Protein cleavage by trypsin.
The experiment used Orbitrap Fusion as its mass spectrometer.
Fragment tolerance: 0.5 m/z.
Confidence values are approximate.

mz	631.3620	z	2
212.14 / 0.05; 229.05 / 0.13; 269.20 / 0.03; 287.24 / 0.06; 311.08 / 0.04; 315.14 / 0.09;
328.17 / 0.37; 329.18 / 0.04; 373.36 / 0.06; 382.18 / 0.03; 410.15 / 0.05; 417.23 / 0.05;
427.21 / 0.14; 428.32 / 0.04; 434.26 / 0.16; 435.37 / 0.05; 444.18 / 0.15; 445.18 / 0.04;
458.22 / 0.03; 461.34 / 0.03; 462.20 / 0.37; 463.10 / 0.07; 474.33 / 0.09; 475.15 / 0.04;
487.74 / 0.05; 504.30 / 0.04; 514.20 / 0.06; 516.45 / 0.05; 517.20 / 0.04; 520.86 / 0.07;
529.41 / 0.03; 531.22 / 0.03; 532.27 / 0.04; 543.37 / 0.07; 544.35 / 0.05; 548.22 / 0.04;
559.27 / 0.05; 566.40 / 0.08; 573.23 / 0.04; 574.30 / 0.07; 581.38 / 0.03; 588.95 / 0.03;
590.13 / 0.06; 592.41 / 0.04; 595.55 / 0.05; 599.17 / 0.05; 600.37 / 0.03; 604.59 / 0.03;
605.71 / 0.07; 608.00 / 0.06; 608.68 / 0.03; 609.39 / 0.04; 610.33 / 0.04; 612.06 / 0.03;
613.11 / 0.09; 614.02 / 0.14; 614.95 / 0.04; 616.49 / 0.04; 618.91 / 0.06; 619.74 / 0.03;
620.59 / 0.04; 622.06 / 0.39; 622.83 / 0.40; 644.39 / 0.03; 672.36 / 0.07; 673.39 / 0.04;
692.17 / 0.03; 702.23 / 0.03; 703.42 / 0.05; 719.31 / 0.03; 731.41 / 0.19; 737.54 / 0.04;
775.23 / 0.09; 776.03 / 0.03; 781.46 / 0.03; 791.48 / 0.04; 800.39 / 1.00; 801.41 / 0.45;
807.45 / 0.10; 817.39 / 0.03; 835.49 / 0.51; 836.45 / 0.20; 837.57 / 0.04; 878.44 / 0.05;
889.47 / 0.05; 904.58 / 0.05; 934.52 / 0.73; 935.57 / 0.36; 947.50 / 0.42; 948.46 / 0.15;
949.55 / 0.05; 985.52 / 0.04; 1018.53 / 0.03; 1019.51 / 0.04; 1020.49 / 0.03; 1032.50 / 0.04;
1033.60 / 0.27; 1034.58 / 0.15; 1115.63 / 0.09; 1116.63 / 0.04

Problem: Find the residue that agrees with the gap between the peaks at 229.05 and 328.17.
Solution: gap=99.12; residue=valine (V); residue mass=99.07

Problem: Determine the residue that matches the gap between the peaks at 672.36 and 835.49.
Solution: The difference is 163.13, which corresponds to tyrosine (Y), residue mass 163.06.

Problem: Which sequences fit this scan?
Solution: NNVVYEGILLK
Reliability: confident, 99%
Alternative assignments: none

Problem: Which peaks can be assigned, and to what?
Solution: 212.14 [b2-NH3]; 229.05 [b2]; 311.08 [b3-NH3]; 328.17 [b3]; 373.36 [y3]; 410.15 [b4-NH3]; 427.21 [b4]; 428.32 [b4 iso1]; 543.37 [y5]; 573.23 [b5-NH3]; 622.83 [precursor-H2O^2]; 672.36 [y6]; 719.31 [b6]; 835.49 [y7]; 836.45 [y7 iso1]; 889.47 [b8]; 934.52 [y8]; 935.57 [y8 iso1]; 985.52 [b9-NH3]; 1033.60 [y9]; 1034.58 [y9 iso1]; 1115.63 [b10]; 1116.63 [b10 iso1]